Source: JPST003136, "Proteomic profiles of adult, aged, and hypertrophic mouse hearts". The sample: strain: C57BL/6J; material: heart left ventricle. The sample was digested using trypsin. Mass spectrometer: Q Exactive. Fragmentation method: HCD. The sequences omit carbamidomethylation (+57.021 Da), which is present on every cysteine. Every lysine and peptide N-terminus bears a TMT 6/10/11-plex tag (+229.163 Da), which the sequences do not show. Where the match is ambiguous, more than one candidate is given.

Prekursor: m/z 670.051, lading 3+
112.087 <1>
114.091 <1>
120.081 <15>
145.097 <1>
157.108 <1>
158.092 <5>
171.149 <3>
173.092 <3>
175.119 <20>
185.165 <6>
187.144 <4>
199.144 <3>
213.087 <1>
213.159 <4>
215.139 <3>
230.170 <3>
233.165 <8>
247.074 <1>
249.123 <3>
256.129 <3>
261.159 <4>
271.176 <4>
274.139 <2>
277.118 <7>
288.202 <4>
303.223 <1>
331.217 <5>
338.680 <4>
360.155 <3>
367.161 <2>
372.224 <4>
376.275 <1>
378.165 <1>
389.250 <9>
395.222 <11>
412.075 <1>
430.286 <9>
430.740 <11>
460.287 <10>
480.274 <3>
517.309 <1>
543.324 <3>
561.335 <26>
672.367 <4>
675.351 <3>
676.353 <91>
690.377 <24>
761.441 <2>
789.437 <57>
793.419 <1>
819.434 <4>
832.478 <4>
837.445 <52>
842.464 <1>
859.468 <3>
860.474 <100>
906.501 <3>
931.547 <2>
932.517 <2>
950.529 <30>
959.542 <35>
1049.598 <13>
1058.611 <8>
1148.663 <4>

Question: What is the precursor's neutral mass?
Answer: The neutral mass is 2007.131 Da, from (m/z − 1.00728) × 3.

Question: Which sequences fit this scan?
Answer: TVMDLAVVLFETATLR
Probability correct: 99%
Competing matches: none found

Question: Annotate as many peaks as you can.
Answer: [(112.087, "imm. R-17"), (120.081, "imm. F"), (145.097, "int. TA-28"), (157.108, "y_1-18"), (158.092, "y_1-17"), (171.149, "int. VV-28"), (173.092, "int. TA"), (175.119, "y_1"), (185.165, "int. VL-28"), (187.144, "int. TL-28"), (199.144, "int. VV"), (213.159, "int. VL"), (215.139, "int. TL"), (230.170, "cleaved tag"), (233.165, "int. LF-28"), (247.074, "int. MD"), (249.123, "int. FE-28"), (256.129, "int. TAT-18"), (261.159, "int. LF"), (271.176, "y_2-17"), (274.139, "int. TAT"), (277.118, "int. FE"), (288.202, "y_2"), (303.223, "a_1"), (331.217, "b_1"), (360.155, "int. FET-18"), (372.224, "y_3-17"), (378.165, "int. FET"), (389.250, "y_3"), (430.286, "b_2"), (460.287, "y_4"), (672.367, "y_6-18"), (676.353, "b_4"), (690.377, "y_6"), (761.441, "a_5"), (789.437, "b_5"), (819.434, "y_7-18"), (832.478, "a_6"), (837.445, "y_7"), (842.464, "b_6-18"), (860.474, "b_6"), (931.547, "a_7"), (932.517, "y_8-18"), (950.529, "y_8"), (959.542, "b_7"), (1049.598, "y_9"), (1058.611, "b_8"), (1148.663, "y_10")]